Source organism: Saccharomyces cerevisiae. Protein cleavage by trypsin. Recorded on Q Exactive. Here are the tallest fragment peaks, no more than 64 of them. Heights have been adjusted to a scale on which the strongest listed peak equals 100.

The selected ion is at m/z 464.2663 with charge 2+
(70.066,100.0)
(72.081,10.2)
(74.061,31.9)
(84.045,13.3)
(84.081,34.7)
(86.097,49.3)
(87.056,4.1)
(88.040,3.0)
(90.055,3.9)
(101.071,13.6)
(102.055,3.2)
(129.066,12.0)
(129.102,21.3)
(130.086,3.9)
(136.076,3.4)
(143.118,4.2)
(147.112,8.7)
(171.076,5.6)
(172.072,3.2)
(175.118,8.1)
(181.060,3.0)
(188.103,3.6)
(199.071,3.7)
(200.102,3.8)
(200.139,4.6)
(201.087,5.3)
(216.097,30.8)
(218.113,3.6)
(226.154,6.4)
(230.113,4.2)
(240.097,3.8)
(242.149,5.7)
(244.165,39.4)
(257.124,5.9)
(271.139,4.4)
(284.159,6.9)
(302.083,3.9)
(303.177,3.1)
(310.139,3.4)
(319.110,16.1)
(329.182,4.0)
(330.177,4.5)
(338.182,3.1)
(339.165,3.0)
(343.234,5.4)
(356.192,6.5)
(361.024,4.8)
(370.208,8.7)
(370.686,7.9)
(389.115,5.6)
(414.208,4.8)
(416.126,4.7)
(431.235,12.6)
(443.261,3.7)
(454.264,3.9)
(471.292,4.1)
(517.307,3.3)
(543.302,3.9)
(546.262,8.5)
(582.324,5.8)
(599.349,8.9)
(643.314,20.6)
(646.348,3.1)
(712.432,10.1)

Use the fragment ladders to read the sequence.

Precursor neutral mass is 926.518 Da (m/z 464.2663, charge state 2+).

y series | from C-terminus | start H2O + H+ (19.018):
y1 147.112: +128.094 = K
y2 244.165: +97.053 = P
y3 343.234: +99.069 = V
y4 471.292: +128.058 = Q
y5 599.349: +128.057 = Q
y6 712.432: +113.083 = L/I
Last y ion to whole peptide (MH+): 215.09 = a gap consistent with N + T, or Q + S

b ions in order from the N-terminus, measured from a proton (1.007):
b2 216.097: +215.090 = a gap consistent with N + T, or Q + S
b3 329.182: +113.085 = L/I

These steps get as far as [215.090]LQQVPK, leaving the gaps open. Leu and Ile weigh the same, so both are written L.

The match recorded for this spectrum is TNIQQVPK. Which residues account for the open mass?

215.090 = TN (calculated 215.091)
The peptide's calculated mass is 926.519 Da.

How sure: 0.99
Ions assigned: 147.112: y1, 244.165: y2, 343.234: y3, 471.292: y4, 599.349: y5, 712.432: y6, 216.097: b2, 329.182: b3, 129.102: y1-H2O, 130.086: y1-NH3, 226.154: y2-H2O, 454.264: y4-NH3, 582.324: y5-NH3, 199.071: b2-NH3, 74.061: a1, 188.103: a2, 242.149: int. IQ, 257.124: int. QQ, 356.192: int. NIQ, 370.208: int. IQQ, 70.066: P immonium, 72.081: V immonium, 84.045: Q-NH3 immonium, 84.081: K-NH3 immonium, 86.097: L/I immonium, 87.056: N immonium, 101.071: Q immonium